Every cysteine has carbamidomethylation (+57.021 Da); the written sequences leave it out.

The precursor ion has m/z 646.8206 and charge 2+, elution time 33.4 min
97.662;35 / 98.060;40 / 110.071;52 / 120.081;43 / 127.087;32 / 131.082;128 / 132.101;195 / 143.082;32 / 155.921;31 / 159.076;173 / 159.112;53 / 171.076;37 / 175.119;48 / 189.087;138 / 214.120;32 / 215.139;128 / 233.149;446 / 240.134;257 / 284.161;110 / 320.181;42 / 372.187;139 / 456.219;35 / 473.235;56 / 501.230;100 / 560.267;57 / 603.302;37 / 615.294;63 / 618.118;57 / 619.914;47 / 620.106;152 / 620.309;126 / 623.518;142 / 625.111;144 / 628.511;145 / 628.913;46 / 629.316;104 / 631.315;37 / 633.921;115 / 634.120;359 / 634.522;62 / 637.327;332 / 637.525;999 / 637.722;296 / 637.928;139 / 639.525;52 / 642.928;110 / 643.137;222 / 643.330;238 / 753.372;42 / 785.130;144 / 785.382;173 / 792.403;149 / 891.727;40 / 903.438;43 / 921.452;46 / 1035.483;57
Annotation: [(132.101, "y1+ +L"), (233.149, "y2+ +T"), (320.181, "y3+ +S"), (792.403, "y6+ +K[GG]ET"), (921.452, "y7+ +E"), (159.076, "b2+ +AS"), (372.187, "b4+ +VN"), (501.230, "b5+ +E"), (215.139, "y2-H2O+"), (903.438, "y7-H2O+"), (240.134, "b3-H2O+"), (131.082, "a2+"), (473.235, "a5+"), (560.267, "int(K[GG]ETS)")]
Top hit: ASVNEK[GG]ETSTL
Probability correct: 99%
Formula: C52H89N15O23; Backbone bonds with an ion: 6 of 10; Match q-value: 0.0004; Organism: Mus musculus; Observed mass: 1291.627 Da; Residues whose order the peaks leave open: A1-S2, V3-N4, K6-T8

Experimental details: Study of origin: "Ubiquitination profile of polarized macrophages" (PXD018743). Species of origin: Mus musculus. Urea lysis, DTT reduction, iodoacetamide alkylation, trypsin digestion, C18 desalting, K-ε-GG antibody enrichment (PTMScan); nanoLC on 30 cm C18 column, Q Exactive Plus data-dependent top 10, positive mode. Experimental condition: material: macrophages; treatment: vehicle (PBS); extract: K-ε-GG ubiquitin remnant peptide enrichment. Proteins were cut into peptides with trypsin. Fragmentation was carried out by HCD.